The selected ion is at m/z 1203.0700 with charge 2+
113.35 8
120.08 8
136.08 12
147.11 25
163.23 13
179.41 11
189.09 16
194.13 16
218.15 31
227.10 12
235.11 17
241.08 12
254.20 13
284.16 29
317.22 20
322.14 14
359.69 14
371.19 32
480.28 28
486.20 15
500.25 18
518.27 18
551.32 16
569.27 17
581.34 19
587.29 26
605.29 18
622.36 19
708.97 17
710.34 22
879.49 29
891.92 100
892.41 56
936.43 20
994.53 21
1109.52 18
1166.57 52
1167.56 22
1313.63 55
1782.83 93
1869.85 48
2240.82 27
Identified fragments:
| m/z | ion |
|---|---|
| 120.08 | imm. F |
| 136.08 | imm. Y |
| 147.11 | y1 |
| 189.09 | b2 |
| 218.15 | y2 |
| 227.10 | internal PE |
| 235.11 | internal SF |
| 284.16 | b3-H2O |
| 317.22 | y3 |
| 322.14 | internal SFS |
| 371.19 | b4-H2O |
| 480.28 | y4 |
| 518.27 | b5-H2O |
| 551.32 | y5 |
| 605.29 | b6-H2O |
| 622.36 | y6 |
| 879.49 | y9 |
| 891.92 | y17++ |
| 994.53 | y10 |
| 1166.57 | y12 |
| 1313.63 | y13 |
| 1782.83 | y17 |
| 1869.85 | y18 |
Top candidate: STLSFSPEENFGDDSGLAAYVAK (90%)
Formula: C106H157N25O39
Calculated mass: 2404.1071 Da
Intensity explained: 66%
Bonds covered: 13 of 22
Protein's organism: Homo sapiens
Measured neutral mass: 2404.125 Da
Residues whose order the peaks leave open: S1-T2, L3-F5, P7-N10, G12-D13, S15-L17

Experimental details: The biological material was derived from Homo sapiens. MS2 fragmentation method: HCD.